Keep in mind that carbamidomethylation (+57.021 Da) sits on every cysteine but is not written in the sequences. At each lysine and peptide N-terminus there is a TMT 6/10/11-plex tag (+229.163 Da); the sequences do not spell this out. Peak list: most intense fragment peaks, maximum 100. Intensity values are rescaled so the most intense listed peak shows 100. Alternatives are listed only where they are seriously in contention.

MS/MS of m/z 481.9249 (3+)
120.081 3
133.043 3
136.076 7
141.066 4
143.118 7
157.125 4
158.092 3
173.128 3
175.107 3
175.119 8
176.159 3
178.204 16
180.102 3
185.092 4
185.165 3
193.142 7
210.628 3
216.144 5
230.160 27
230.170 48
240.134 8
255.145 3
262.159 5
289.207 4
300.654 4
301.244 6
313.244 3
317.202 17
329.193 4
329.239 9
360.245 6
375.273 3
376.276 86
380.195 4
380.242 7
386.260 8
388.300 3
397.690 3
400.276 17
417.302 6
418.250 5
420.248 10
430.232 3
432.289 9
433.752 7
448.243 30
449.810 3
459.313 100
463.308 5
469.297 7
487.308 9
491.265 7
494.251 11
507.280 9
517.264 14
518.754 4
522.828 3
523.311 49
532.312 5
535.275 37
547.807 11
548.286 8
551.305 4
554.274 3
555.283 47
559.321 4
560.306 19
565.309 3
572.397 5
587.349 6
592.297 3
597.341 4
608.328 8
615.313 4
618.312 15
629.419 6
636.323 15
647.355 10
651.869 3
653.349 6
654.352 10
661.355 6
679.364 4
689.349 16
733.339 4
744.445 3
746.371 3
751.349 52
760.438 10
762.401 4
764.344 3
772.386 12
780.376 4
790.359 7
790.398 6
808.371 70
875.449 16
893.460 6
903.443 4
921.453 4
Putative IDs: {"SMSTDGLM(+15.99)K": 0.99}
PTMs: oxidation on M8
Monoisotopic mass: 1442.7515 Da
Precursor error: +1.0 ppm
Intensity explained: 61%
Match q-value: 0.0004
Measured neutral mass: 1442.753 Da
Stretches of unproven order: none
Annotated peaks: y2-CH4SO^2+ = 230.160, tag ion = 230.170, y2^2+ = 262.159, a1 = 289.207, b1 = 317.202, y1 = 376.276, a2 = 420.248, b2-H2O = 430.232, b2 = 448.243, y2-CH4SO = 459.313, a3 = 507.280, b3-H2O = 517.264, y2 = 523.311, b3 = 535.275, y8-H2O^2+ = 555.283, y3-CH4SO = 572.397, a4 = 608.328, b4-H2O = 618.312, y4-CH4SO = 629.419, b4 = 636.323, b5-H2O = 733.339, y5-CH4SO = 744.445, b5 = 751.349, a6 = 780.376, b6-H2O = 790.359, b6 = 808.371, a7 = 893.460, b7-H2O = 903.443, b7 = 921.453

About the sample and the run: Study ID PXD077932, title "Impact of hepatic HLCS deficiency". The sample was obtained from Mus musculus. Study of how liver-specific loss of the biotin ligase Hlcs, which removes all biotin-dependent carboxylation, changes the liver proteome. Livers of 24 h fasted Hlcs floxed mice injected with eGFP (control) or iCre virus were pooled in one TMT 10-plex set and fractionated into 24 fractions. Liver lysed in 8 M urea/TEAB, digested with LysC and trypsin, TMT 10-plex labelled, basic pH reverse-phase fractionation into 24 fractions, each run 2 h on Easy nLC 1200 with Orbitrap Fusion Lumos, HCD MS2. Conditions of this sample: run type: fraction series; material: liver; genotype: Hlcs floxed; time: 24 h fasted; tmt mix: eGFP-injected control and iCre-injected Hlcs liver knockout; fraction: 3. Proteolytic enzyme: trypsin. For these measurements the instrument was Orbitrap Fusion Lumos and fragmentation was done by HCD.